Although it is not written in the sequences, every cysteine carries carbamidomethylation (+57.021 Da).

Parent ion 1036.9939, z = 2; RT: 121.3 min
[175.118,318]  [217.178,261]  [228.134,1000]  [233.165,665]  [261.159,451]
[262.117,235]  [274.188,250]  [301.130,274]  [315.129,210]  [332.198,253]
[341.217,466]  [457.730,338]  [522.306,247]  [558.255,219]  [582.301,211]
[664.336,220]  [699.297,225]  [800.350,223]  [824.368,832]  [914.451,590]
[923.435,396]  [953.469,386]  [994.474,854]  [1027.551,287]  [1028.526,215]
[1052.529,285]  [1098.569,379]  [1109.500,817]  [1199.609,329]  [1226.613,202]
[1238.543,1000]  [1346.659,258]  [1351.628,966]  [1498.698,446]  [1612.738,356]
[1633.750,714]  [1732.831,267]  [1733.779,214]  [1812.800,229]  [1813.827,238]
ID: FIAENFLEDAVCFNEVR (near certain)
Monoisotopic mass: 2071.9673 Da
Error: +2.9 ppm
Explained intensity: 52%
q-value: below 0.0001
From protein: Purine nucleoside phosphorylase DeoD-type (deoD, A0AAX1K441)
Residues: 27-43
Explained peaks:
- y1, 175.118
- a2, 233.165
- b2, 261.159
- int NF, 262.117
- y2, 274.188
- int AEN, 315.129
- b3, 332.198
- b5-NH3, 558.255
- y5, 664.336
- y6, 824.368
- y7, 923.435
- y8, 994.474
- y9, 1109.500
- y10, 1238.543
- y11, 1351.628
- y12, 1498.698
- y13, 1612.738
Probably co-isolated: HYPIAFNALAQIDVFTDNDYTYEEMK, 3+, precursor 1036.81. Ions: b2 301.130, b5 582.301, y5 699.297, y6 800.350, b8 914.451, b10 1098.569

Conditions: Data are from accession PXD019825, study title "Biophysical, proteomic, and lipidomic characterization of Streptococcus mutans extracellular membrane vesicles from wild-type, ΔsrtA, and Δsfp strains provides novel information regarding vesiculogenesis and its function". The sample originates from Streptococcus mutans serotype C. Sample details: material: cytoplasmic membrane; medium: Terleckyj defined medium; genotype: wild type. Cleaved with trypsin. The experiment used Q Exactive HF as its mass spectrometer.